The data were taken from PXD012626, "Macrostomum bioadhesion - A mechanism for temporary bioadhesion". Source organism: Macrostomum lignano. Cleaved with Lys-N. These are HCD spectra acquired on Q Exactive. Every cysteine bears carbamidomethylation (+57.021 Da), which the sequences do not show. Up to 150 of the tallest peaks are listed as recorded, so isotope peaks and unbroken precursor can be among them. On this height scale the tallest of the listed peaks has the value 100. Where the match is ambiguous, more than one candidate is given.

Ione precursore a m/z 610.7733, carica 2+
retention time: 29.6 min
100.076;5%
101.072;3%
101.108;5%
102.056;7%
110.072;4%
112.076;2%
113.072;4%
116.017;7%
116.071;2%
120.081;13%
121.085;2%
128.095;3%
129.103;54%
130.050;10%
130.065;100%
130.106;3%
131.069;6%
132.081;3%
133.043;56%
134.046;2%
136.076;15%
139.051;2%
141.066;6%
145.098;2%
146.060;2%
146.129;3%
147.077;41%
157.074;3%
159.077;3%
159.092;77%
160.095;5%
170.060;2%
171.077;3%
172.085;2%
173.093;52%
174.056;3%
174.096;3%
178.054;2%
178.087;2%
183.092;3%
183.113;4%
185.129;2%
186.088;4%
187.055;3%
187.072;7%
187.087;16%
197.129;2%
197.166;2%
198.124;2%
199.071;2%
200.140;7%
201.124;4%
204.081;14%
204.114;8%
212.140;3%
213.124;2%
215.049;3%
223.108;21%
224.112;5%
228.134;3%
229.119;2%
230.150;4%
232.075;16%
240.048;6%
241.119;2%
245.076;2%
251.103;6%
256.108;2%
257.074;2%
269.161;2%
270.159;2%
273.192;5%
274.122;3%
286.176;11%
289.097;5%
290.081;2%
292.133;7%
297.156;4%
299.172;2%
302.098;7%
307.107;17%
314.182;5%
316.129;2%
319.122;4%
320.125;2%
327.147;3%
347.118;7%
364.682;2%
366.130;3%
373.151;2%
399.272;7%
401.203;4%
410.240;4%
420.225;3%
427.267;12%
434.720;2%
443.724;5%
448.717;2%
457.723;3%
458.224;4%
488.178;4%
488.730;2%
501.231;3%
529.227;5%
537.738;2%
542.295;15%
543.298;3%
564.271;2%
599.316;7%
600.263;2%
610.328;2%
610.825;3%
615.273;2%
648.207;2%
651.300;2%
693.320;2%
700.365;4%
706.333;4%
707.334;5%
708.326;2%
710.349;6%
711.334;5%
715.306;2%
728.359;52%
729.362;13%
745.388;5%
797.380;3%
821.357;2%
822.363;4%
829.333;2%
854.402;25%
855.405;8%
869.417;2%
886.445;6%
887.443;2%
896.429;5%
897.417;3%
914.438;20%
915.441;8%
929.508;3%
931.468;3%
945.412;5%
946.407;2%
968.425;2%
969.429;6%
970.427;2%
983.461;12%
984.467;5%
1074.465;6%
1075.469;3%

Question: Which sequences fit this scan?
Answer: KANIDGEWCAG (confident)

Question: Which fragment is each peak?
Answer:
* 147.077 = y2
* 307.107 = y3
* 200.140 = b2
* 314.182 = b3
* 427.267 = b4
* 542.295 = b5
* 599.316 = b6
* 728.359 = b7
* 364.682 = b7²⁺
* 914.438 = b8
* 457.723 = b8²⁺
* 1074.465 = b9
* 537.738 = b9²⁺
* 289.097 = y3-H2O
* 183.113 = b2-NH3
* 297.156 = b3-NH3
* 410.240 = b4-NH3
* 710.349 = b7-H2O
* 711.334 = b7-NH3
* 896.429 = b8-H2O
* 897.417 = b8-NH3
* 448.717 = b8-H2O²⁺
* 529.227 = b9-NH3²⁺
* 101.108 = a1
* 399.272 = a4
* 700.365 = a7
* 886.445 = a8
* 299.172 = internal-ANI
* 302.098 = internal-DGE
* 373.151 = internal-GEW
* 488.178 = internal-DGEW
* 102.056 = imm(E)
* 133.043 = imm(C(cam))
* 159.092 = imm(W)
* 134.046 = imm(C(cam)) isotope
* 160.095 = imm(W) isotope
* 543.298 = b5 isotope
* 729.362 = b7 isotope
* 887.443 = a8 isotope
* 915.441 = b8 isotope
* 1075.469 = b9 isotope